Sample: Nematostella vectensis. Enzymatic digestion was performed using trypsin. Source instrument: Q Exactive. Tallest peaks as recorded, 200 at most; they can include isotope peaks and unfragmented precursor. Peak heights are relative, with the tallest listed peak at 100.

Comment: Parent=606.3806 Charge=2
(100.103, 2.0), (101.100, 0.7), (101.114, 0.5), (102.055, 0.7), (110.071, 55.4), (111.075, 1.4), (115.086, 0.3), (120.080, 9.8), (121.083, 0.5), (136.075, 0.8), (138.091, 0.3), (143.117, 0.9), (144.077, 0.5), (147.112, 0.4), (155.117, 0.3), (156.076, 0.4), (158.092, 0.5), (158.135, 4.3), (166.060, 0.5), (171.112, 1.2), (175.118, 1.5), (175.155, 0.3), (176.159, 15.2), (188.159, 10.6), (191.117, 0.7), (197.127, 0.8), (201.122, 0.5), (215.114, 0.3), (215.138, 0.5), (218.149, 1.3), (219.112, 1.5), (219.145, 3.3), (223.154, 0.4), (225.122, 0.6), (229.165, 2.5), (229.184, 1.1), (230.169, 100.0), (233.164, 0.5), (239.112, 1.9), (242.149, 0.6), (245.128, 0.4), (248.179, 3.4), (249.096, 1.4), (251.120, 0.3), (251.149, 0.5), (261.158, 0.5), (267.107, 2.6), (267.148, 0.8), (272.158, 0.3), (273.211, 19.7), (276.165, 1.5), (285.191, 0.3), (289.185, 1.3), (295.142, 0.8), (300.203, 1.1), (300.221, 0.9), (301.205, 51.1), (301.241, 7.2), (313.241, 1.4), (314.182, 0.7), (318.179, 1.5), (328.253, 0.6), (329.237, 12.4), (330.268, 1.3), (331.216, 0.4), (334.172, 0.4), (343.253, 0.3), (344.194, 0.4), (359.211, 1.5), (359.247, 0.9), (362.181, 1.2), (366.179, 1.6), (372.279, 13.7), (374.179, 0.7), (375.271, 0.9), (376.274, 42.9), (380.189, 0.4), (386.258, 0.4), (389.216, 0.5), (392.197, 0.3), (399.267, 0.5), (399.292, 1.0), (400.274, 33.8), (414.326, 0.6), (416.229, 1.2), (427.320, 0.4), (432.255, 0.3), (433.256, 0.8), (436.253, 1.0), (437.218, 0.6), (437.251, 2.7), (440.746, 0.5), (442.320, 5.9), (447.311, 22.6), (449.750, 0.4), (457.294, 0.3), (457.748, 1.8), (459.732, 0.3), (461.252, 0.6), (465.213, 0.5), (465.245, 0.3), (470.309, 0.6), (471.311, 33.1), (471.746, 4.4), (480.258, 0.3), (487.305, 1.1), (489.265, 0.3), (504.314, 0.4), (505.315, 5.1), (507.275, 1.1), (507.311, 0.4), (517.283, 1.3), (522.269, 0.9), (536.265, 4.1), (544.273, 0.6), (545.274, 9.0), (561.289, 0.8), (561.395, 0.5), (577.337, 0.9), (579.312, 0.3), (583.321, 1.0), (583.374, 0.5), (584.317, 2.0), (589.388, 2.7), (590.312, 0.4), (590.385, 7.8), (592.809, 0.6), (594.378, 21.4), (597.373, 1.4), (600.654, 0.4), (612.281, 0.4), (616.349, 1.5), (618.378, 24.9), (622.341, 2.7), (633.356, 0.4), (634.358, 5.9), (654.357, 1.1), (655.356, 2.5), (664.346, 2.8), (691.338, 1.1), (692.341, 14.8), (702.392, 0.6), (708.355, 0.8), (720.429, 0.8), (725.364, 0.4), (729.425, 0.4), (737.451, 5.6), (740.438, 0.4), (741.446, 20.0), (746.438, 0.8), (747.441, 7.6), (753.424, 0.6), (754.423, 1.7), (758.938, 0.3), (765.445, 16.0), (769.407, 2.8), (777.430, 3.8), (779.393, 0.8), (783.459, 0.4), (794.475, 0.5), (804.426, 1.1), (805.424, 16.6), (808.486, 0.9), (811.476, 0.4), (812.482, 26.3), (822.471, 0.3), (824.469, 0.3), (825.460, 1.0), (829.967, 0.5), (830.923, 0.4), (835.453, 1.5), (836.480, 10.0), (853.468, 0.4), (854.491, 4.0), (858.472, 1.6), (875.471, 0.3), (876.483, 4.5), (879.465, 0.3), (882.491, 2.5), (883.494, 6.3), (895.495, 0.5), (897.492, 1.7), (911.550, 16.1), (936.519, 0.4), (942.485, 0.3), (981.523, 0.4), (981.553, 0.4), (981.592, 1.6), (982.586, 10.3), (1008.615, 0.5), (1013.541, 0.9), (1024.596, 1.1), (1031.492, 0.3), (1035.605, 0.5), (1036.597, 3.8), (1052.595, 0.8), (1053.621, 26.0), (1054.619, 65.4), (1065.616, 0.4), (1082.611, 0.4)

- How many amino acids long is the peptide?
  Residue count: 7.

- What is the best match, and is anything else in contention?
  [TMT6plex]-AVAFFAK[TMT6plex]
Certainty: 0.99

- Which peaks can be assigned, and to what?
  230.169 whole tag | 301.205 b(1) | 376.274 y(1) | 400.274 b(2) | 471.311 b(3) | 812.482 y(5) | 618.378 b(4) | 447.311 y(2) | 594.378 y(3) | 741.446 y(4) | 273.211 a(1) | 911.550 y(6) | 765.445 b(5) | 372.279 a(2) | 836.480 b(6) | 120.080 imm F | 590.385 a(4) | 747.441 b(5)-18 | 737.451 a(5) | 366.179 internal AFF | 318.179 internal VAF | 219.112 internal AF | 597.373 parent-18^2 | 171.112 internal VA | 808.486 a(6) | 359.247 y(1)-17 | 143.117 internal VA-28 | 295.142 internal FF | 267.148 internal FF-28 | 191.117 internal AF-28 | 437.218 internal AFFA | 121.083 imm F+i | 465.245 internal VAFF

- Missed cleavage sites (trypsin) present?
  No site was missed.

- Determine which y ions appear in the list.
  y1, y2, y3, y4, y5 and y6.

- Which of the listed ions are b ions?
  b1, b2, b3, b4, b5 and b6.